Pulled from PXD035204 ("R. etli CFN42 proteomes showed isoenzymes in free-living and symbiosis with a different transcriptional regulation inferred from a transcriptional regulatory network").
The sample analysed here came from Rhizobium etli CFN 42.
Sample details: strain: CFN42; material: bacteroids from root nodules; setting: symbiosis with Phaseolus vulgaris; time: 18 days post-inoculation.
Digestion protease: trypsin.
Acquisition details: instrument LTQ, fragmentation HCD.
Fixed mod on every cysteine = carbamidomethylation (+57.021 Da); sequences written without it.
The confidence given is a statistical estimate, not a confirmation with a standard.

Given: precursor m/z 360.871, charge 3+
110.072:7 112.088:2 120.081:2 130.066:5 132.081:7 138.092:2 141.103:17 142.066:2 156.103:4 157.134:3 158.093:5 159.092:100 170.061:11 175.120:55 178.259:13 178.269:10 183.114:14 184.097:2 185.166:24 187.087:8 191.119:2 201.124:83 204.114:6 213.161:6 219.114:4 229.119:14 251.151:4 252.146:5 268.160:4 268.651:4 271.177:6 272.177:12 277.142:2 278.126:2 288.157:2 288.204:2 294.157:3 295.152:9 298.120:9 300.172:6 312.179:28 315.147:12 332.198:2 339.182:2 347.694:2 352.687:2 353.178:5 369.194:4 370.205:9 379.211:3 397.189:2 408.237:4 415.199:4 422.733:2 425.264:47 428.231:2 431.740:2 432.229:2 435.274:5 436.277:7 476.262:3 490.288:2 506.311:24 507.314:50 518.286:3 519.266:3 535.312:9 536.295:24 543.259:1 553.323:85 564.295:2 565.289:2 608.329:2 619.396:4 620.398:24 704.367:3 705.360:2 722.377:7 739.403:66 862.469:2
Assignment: IDLWQLHR
How sure: secure, 99%
Bond coverage: 6 of 7 | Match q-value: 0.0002 | Protein match: Probable oxidoreductase protein (RHE_CH00449, Q2KD16) | Residues: 127-134 | Precursor neutral mass: 1079.591 Da
Fragment ions:
mz,ion
175.12,y1
312.18,y2
425.26,y3
553.32,y4
739.40,y5
370.21,y5++
229.12,b2
158.09,y1-NH3
295.15,y2-NH3
408.24,y3-NH3
535.31,y4-H2O
536.30,y4-NH3
268.65,y4-NH3++
722.38,y5-NH3
201.12,a2
251.15,int LH
272.18,int LW-CO
300.17,int LW
315.15,int WQ
379.21,int QLH
415.20,int DLW
428.23,int LWQ
543.26,int DLWQ
565.29,int WQLH
110.07,immonium H
112.09,immonium R-NH3
159.09,immonium W